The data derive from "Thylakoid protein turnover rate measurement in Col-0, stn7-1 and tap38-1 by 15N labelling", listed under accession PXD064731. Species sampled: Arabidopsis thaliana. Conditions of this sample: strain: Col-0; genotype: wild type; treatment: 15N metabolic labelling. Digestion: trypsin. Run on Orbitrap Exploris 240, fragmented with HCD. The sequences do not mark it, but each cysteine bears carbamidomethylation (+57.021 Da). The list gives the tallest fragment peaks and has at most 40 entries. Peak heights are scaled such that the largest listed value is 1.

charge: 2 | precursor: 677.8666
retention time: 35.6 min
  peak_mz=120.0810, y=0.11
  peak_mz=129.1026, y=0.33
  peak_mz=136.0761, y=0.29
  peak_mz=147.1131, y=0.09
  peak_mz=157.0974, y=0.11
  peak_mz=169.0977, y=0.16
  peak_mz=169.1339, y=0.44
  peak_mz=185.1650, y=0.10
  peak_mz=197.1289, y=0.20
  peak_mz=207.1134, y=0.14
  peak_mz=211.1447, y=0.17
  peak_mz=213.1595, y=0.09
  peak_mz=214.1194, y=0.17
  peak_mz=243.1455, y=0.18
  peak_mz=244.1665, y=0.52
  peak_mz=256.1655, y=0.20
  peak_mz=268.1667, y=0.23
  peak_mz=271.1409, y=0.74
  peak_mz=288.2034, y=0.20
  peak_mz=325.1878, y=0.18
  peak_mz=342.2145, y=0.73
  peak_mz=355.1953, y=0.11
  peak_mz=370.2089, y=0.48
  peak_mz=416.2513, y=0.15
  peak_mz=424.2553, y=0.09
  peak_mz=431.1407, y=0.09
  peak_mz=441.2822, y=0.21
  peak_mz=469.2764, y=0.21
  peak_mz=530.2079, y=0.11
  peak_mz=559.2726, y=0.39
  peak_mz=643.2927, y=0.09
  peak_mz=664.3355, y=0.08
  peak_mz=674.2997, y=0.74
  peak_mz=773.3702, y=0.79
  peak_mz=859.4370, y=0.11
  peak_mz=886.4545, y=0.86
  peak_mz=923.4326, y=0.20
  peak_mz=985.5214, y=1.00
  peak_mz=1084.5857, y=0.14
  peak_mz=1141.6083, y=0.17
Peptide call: GGVGVVIVN(deam)GEEPK [0.99]
Modified residues: deamidation on N9
Theoretical neutral mass: 1353.7140 Da
Mass error: +3.4 ppm
Cleavages seen: 9 of 13
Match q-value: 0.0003
Ion assignments:
| m/z | ion |
|---|---|
| 129.1026 | y1-H2O |
| 147.1131 | y1 |
| 157.0974 | GV internal |
| 185.1650 | VI-CO internal |
| 213.1595 | VI internal |
| 214.1194 | b3 |
| 243.1455 | a4 |
| 244.1665 | y2 |
| 256.1655 | VGV internal |
| 271.1409 | b4 |
| 342.2145 | a5 |
| 355.1953 | y3-H2O |
| 370.2089 | b5 |
| 431.1407 | N(deam)GEE internal |
| 441.2822 | a6 |
| 469.2764 | b6 |
| 559.2726 | y5 |
| 674.2997 | y6 |
| 773.3702 | y7 |
| 886.4545 | y8 |
| 985.5214 | y9 |
| 1084.5857 | y10 |
| 1141.6083 | y11 |